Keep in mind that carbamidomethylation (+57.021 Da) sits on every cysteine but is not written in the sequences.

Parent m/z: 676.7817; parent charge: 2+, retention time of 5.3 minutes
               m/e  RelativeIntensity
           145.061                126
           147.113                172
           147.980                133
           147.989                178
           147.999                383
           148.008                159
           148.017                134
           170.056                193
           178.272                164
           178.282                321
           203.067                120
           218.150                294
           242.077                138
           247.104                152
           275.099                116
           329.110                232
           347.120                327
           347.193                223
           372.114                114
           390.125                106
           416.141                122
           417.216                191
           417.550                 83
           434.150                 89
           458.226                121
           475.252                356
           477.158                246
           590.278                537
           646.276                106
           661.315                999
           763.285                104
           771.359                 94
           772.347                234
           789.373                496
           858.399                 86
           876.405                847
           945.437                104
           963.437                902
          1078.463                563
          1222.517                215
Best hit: [+43.0058]-SGSDSSQADQEAK (probable, 90%)
Calculated mass: 1351.5488 Da | Backbone bonds with an ion: 11 of 12 | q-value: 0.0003 | Protein match: Ubiquitin-conjugating enzyme E2 J1 (UBE2J1, Q9Y385) | Position in protein: 165-177 | Protein's organism: Homo sapiens | Neutral mass: 1351.549 Da | Residues whose order the peaks leave open: G2-S3
Assignments:
- GS internal, 145.061
- y1, 147.113
- b2-H2O, 170.056
- SD internal, 203.067
- y2, 218.150
- a3, 247.104
- b3, 275.099
- GSDS internal, 347.120
- y3, 347.193
- b4-H2O, 372.114
- b4, 390.125
- y4-NH3, 458.226
- y4, 475.252
- b5, 477.158
- y5, 590.278
- y6, 661.315
- b8, 763.285
- y7-H2O, 771.359
- y7-NH3, 772.347
- y7, 789.373
- y8-H2O, 858.399
- y8, 876.405
- y9, 963.437
- y10, 1078.463
- y12, 1222.517

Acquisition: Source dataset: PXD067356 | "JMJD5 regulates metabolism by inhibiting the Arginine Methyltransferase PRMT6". Organisms in this study: Homo sapiens and Mus musculus. Experimental condition: genotype: JMJD5 catalytically dead mutant. enzyme=trypsin. Recorded with HCD fragmentation (instrument: Orbitrap Fusion Lumos).